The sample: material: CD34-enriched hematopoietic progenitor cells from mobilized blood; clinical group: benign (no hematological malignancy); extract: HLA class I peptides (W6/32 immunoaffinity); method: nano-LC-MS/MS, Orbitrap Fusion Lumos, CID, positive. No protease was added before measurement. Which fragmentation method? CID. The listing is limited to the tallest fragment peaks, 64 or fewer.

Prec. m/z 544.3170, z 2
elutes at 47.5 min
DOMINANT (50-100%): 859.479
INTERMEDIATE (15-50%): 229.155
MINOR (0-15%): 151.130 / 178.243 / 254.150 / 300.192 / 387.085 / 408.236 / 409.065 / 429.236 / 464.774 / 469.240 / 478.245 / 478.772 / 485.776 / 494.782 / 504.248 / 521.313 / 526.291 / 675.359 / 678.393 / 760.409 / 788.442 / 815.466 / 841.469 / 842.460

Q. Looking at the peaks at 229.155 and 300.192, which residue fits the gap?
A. With a residue mass of 71.037, alanine (A) matches the gap of 71.037.

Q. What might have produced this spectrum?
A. VPNVHGALAPL
How sure: 0.99
Also possible: none

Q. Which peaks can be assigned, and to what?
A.
b9	859.479
y2	229.155
b8	788.442
b10++	478.772
y10++	494.782
y3	300.192
b7	675.359
y7	678.393
b9-H2O	841.469
b9-NH3	842.460

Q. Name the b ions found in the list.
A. b7, b8, b9 and b10.

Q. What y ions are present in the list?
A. y2, y3, y7 and y10.